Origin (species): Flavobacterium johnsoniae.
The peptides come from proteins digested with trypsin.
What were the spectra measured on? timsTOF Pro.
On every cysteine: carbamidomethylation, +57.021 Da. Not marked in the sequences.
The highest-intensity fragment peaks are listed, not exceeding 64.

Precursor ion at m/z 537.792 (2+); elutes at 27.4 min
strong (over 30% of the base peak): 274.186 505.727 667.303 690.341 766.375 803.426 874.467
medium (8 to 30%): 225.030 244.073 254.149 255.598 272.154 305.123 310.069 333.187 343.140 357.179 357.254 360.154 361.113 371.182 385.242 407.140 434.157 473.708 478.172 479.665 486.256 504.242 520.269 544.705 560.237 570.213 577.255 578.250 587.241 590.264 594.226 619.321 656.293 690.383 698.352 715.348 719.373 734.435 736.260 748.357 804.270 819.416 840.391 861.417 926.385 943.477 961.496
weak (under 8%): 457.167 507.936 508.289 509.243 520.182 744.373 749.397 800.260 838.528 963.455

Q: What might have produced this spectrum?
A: ISAIISDNNK
ID confidence: very strong, 99%

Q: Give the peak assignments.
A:
b3-H2O+ 254.149
b4+ 385.242
y5-NH3+ 560.237
y5+ 577.255
y6+ 690.341
y7+ 803.426
y8+ 874.467
y9-H2O+ 943.477
y9+ 961.496
Another precursor seems to contribute: M[Oxidation]CVYDDVR [z=2] - y2+ 274.186, b3+ 407.140, y4+ 504.242, y5+ 667.303, y6+ 766.375, b6+ 800.260